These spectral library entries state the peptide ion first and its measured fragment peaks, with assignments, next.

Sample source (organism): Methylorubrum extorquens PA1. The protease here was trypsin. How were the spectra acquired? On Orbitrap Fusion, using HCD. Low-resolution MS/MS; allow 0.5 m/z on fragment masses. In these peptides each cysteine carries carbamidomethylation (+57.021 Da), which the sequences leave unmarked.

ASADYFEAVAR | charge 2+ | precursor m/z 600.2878
120.26 104 imm(F)
129.23 84
130.10 80
131.08 234 a2
136.08 252 imm(Y)
141.07 111 b2-H2O
159.09 381 b2
167.11 69
175.15 87 y1
185.17 63
207.02 62
209.01 83
211.13 81
212.14 253 b3-H2O
219.16 87
228.06 98 y2-H2O
246.16 214 y2
274.00 174
277.16 84
283.19 61
301.24 60
311.08 89
345.10 282 b4 or y3
350.20 76
380.93 64
416.21 306 y4
417.33 65 y4 iso1
419.29 97
452.40 64
460.23 59
463.22 131
480.08 72
490.16 69 b5-H2O
508.03 64 b5
512.31 109
513.17 95
527.39 81 y5-H2O
537.80 148
545.42 566 y5
546.33 61 y5 iso1
581.72 318
583.53 109
588.92 70
590.32 68
591.11 141 p-H2O++
591.91 103
597.62 67
606.48 207
610.59 73
692.49 999 y6
693.48 210 y6 iso1
722.81 103
724.99 92
755.17 72
761.71 103
775.16 115
782.45 61
801.81 62
855.53 311 y7
856.51 118 y7 iso1
970.50 355 y8
971.66 157 y8 iso1
1041.53 155 y9
1042.58 67 y9 iso1
Assignment confidence: 99%